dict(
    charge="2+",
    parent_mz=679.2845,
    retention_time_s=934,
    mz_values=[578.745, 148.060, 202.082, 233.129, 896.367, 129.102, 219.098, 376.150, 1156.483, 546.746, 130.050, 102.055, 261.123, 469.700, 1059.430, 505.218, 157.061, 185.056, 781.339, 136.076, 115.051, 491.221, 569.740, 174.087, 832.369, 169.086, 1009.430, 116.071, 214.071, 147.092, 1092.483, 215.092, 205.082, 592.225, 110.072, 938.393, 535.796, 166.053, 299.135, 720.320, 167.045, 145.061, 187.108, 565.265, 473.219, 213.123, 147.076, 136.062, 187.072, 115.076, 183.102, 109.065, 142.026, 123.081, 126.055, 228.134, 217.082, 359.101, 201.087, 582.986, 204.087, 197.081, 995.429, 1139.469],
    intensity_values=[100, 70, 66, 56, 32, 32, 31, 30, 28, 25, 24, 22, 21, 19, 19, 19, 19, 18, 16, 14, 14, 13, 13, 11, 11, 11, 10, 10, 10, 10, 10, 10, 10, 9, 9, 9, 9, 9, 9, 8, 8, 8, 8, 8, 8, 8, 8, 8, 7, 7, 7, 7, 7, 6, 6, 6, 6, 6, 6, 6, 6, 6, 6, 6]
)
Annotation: y1 at 148.060, y2 at 219.098, y5 at 565.265, y7 at 781.339, y8 at 896.367, y9 at 1059.430, y10 at 1156.483, y10++ at 578.745, b2 at 202.082, b3 at 299.135, b10 at 1139.469, y1-H2O at 130.050, y2-H2O at 201.087, y8-CH4SO at 832.369, y9-CH4SO at 995.429, y10-CH4SO at 1092.483, y10-CH4SO++ at 546.746, y10-H2O++ at 569.740, b2-NH3 at 185.056, a2 at 174.087, int DT at 217.082, int PY-CO at 233.129, int PY at 261.123, int PYD at 376.150, int PYDTD at 592.225, int PYDTDK at 720.320, Imm-E at 102.055, Imm-Y at 136.076
Candidate sequences: {"SNPYDTDKM(+15.99)AAE": "99%"}
Modified residues: oxidation on M9
Chemical formula: C55H84N14O24S
Calculated monoisotopic mass: 1356.5504 Da
Backbone bonds with an ion: 7 of 11
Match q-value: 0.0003
Protein match: Vesicle-fusing ATPase (Nsf, P46460)
Protein positions: 109-120
Organism: Mus musculus
Measured neutral mass: 1356.554 Da
Order taken from the database: S1-N2, T6-D7, K8-A10

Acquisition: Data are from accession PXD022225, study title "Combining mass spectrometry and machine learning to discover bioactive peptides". Taxon: Mus musculus. Recorded for this sample: material: brain; strain: C57BL/KS; genotype: Lepr db/+; health: lean control; time: age 15 weeks. The peptides went into the measurement without being digested by a protease. Fragmentation technique: HCD.